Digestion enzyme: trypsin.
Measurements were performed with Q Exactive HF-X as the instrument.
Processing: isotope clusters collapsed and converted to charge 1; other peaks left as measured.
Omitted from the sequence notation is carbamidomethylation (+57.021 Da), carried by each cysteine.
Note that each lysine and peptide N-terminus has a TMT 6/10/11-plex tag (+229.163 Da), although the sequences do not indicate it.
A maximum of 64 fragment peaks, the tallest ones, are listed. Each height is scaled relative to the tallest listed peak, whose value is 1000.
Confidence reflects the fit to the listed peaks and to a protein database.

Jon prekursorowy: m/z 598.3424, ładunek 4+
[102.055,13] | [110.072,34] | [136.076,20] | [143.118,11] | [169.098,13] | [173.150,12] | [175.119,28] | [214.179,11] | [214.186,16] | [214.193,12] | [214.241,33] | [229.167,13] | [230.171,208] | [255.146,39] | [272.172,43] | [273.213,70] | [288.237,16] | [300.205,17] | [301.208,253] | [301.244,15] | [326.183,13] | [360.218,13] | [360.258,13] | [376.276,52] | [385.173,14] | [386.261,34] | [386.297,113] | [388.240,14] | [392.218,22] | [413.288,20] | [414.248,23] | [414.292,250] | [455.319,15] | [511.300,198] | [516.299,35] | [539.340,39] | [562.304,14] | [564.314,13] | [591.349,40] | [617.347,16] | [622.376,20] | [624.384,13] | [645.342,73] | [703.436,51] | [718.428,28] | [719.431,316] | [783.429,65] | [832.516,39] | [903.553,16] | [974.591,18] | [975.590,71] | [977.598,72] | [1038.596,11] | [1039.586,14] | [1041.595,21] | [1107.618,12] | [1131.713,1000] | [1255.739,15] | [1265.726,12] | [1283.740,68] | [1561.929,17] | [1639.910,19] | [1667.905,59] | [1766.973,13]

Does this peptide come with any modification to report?
No.

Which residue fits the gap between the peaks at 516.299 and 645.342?
Gap 129.043: glutamate (E), residue mass 129.043.

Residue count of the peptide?
Its length is 19 residues.

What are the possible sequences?
ASQEPSPKPGTEVIPAAPR - confident

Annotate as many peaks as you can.
102.055 = Imm-E | 175.119 = y1+ | 230.171 = intact tag | 255.146 = y2-NH3+ | 272.172 = y2+ | 273.213 = a1+ | 301.208 = b1+ | 326.183 = y3-NH3+ | 385.173 = PGTE internal | 388.240 = b2+ | 414.248 = y4+ | 511.300 = y5+ | 516.299 = b3+ | 617.347 = a4+ | 624.384 = y6+ | 645.342 = b4+ | 1107.618 = y11+ | 1255.739 = a8+ | 1265.726 = b8-H2O+ | 1283.740 = b8+ | 1561.929 = y13+ | 1639.910 = a12+ | 1667.905 = b12+ | 1766.973 = b13+

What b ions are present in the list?
b1, b2, b3, b4, b8, b12 and b13.